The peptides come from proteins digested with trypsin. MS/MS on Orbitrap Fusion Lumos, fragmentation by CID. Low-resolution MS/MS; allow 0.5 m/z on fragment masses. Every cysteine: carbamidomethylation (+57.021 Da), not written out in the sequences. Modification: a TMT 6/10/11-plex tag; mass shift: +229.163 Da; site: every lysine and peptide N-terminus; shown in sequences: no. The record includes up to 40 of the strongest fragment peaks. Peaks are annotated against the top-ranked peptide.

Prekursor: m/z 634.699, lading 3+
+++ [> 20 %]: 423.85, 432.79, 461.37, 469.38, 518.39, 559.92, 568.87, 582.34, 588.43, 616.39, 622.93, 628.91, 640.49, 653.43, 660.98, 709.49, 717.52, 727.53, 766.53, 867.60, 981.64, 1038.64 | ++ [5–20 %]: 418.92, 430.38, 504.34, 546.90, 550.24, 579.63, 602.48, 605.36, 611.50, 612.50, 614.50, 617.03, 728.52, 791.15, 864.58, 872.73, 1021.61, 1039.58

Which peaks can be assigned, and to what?
- y3, 469.38
- y4, 582.34
- y5, 653.43
- y6, 766.53
- y7, 867.60
- y8, 981.64
- y9, 1038.64
- y10^2+, 588.43
- b2, 430.38
- b4, 640.49
- b5, 727.53
- b6^2+, 432.79
- b7^2+, 461.37
- b8^2+, 518.39
- b9^2+, 568.87
- b11^2+, 660.98
- b12^2+, 717.52
- b13^2+, 791.15
- y9-NH3, 1021.61
- b5-H2O, 709.49
- a4, 612.50
- b6 or b14^2+, 864.58
- prec-H2O^3+, 628.91
- b5 isotope, 728.52
- y9 isotope, 1039.58

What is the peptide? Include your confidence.
LSPISHGNTIALFFR (prob. 99%)

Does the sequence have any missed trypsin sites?
It has none.

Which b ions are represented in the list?
b2, b4, b5, b6, b7, b8, b9, b11, b12 and b13.

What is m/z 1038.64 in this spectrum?
Assignment for m/z 1038.64: y9, i.e. the last 9 residues (GNTIALFFR), charge 1+.